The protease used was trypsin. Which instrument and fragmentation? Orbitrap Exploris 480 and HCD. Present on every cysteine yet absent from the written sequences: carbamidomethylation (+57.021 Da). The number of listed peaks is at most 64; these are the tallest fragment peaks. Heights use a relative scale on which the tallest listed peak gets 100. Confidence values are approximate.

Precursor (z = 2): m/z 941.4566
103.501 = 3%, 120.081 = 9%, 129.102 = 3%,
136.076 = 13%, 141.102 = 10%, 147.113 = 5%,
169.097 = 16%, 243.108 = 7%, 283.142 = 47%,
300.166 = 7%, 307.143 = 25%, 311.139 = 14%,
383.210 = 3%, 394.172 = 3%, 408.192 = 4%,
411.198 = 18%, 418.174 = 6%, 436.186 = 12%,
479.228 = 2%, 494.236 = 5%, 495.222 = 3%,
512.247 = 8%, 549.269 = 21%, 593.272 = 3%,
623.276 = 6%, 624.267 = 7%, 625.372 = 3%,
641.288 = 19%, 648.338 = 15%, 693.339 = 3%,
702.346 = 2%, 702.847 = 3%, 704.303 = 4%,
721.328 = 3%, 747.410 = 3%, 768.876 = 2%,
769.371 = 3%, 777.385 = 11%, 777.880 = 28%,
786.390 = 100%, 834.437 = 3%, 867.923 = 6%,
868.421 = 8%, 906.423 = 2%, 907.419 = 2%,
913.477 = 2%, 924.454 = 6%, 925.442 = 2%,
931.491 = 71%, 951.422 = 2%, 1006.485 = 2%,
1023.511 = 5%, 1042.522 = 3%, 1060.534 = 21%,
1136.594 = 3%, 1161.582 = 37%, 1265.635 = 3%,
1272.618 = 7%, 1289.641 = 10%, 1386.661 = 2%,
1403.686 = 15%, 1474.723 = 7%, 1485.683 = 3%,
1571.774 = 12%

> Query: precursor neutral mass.
That works out to 1880.899 Da: (m/z − 1.00728) × 2.

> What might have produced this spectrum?
FYPANQTEPSVVLECK (prob. 0.99)

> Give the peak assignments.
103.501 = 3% ?, 120.081 = 9% imm. F, 129.102 = 3% y(1)-18,
136.076 = 13% imm. Y, 141.102 = 10% int. PA-28, 147.113 = 5% y(1),
169.097 = 16% int. PA, 243.108 = 7% int. NQ, 283.142 = 47% a(2),
300.166 = 7% ?, 307.143 = 25% y(2), 311.139 = 14% b(2),
383.210 = 3% ?, 394.172 = 3% ?, 408.192 = 4% b(3),
411.198 = 18% int. PANQ, 418.174 = 6% y(3)-18, 436.186 = 12% y(3),
479.228 = 2% b(4), 494.236 = 5% ?, 495.222 = 3% ?,
512.247 = 8% int. PANQT, 549.269 = 21% y(4), 593.272 = 3% b(5),
623.276 = 6% ?, 624.267 = 7% ?, 625.372 = 3% ?,
641.288 = 19% int. PANQTE, 648.338 = 15% y(5), 693.339 = 3% y(12)-18^2,
702.346 = 2% y(12)^2, 702.847 = 3% y(12)^2 isotope, 704.303 = 4% b(6)-17,
721.328 = 3% b(6), 747.410 = 3% y(6), 768.876 = 2% ?,
769.371 = 3% ?, 777.385 = 11% y(14)-18^2, 777.880 = 28% y(14)-17^2,
786.390 = 100% y(14)^2, 834.437 = 3% y(7), 867.923 = 6% y(15)^2,
868.421 = 8% y(15)^2 isotope, 906.423 = 2% ?, 907.419 = 2% ?,
913.477 = 2% y(8)-18, 924.454 = 6% ?, 925.442 = 2% ?,
931.491 = 71% y(8), 951.422 = 2% b(8), 1006.485 = 2% ?,
1023.511 = 5% ?, 1042.522 = 3% y(9)-18, 1060.534 = 21% y(9),
1136.594 = 3% ?, 1161.582 = 37% y(10), 1265.635 = 3% ?,
1272.618 = 7% y(11)-17, 1289.641 = 10% y(11), 1386.661 = 2% y(12)-17,
1403.686 = 15% y(12), 1474.723 = 7% y(13), 1485.683 = 3% ?,
1571.774 = 12% y(14)

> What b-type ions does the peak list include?
b2, b3, b4, b5, b6 and b8.

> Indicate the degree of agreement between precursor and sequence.
Using the theoretical m/z of 941.4562, one obtains an error of +0.4 ppm.

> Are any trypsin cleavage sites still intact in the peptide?
None were missed.